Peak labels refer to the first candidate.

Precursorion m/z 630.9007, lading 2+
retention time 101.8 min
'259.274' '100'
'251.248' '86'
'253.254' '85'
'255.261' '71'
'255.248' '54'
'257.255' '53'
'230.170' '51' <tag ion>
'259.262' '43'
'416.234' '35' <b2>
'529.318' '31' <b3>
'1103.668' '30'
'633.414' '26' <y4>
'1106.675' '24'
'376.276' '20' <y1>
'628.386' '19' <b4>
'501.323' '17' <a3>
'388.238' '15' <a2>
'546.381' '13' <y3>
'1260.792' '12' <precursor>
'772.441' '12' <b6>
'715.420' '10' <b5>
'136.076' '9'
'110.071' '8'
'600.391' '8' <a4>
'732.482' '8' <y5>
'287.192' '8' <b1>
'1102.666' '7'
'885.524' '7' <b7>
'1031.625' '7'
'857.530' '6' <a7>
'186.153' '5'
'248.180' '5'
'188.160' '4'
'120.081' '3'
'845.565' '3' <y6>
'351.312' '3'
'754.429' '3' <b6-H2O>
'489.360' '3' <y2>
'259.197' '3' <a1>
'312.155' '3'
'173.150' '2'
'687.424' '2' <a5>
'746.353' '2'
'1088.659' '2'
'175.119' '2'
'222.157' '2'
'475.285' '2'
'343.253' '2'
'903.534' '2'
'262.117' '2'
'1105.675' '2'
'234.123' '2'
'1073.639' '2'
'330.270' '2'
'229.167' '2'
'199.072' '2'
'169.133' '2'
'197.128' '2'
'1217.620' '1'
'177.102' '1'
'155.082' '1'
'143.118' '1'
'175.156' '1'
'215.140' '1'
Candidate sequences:
1) [TMT6plex]-GELVSGLK[TMT6plex] | 99%
Molecular formula: C51[13C]8H103N11[15N]2O16
Error: +1.1 ppm
Explained intensity: 33%
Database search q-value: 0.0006
Order not shown by the fragments: none

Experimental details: Species of origin: Mytilus galloprovincialis. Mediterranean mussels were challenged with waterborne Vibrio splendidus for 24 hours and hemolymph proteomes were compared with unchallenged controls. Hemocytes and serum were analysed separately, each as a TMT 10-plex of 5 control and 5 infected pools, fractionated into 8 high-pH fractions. Sample details: run type: fraction series; material: hemocytes; tmt mix: 5 control and 5 Vibrio splendidus infected pools; fraction: high pH fraction 5. The peptides result from digestion with trypsin. MS/MS acquired on LTQ Orbitrap Elite.